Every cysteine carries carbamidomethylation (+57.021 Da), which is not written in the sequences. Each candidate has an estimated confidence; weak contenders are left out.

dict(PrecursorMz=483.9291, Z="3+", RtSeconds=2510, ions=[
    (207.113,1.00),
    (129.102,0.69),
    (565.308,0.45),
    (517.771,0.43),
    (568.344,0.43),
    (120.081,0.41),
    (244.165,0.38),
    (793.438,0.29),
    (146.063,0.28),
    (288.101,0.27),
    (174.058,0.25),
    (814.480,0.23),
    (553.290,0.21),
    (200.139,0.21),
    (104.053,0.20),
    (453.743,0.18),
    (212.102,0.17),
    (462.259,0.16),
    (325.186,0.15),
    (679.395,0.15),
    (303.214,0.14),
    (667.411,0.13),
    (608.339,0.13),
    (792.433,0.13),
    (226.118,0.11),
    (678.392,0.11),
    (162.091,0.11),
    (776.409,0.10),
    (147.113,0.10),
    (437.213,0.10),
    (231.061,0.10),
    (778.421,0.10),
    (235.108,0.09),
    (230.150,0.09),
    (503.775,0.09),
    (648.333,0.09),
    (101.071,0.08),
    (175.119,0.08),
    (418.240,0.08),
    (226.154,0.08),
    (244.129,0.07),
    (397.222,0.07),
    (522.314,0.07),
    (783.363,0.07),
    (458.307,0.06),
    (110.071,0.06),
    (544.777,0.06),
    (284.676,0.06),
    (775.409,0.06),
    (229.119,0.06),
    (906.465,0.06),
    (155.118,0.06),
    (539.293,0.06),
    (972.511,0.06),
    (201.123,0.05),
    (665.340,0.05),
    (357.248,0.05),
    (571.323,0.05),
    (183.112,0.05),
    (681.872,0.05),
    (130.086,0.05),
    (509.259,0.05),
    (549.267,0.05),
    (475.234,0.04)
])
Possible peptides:
1. SFGDTKFVPNLPK - 0.99
Modifications: none | Calculated mass: 1448.7664 Da | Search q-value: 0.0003 | Protein match: Dipeptidyl peptidase 3 (DPP3, Q9NY33) | Residues: 108-120 | Organism: Homo sapiens | Measured neutral mass: 1448.765 Da | Order taken from the database: G3-D4, T5-K6, P9-N10
Fragment annotation: imm F (120.08), y1-H2O (129.10), y1-NH3 (130.09), y1 (147.11), a2 (207.11), y2-H2O (226.15), b2 (235.11), y2 (244.17), y5²⁺ (284.68), PNL internal (325.19), y3 (357.25), y9²⁺ (522.31), y5 (568.34), y11²⁺ (608.34), y6 (667.41), y12²⁺ (681.87), b7 (783.36), y7 (814.48)

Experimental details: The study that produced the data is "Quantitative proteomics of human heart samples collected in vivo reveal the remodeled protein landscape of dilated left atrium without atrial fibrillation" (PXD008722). The specimen is from Homo sapiens. Experimental condition: material: right atrium biopsy; clinical group: mitral valve regurgitation; fraction: 3. Proteins were proteolysed with trypsin. Spectra from Q Exactive, fragmentation method HCD.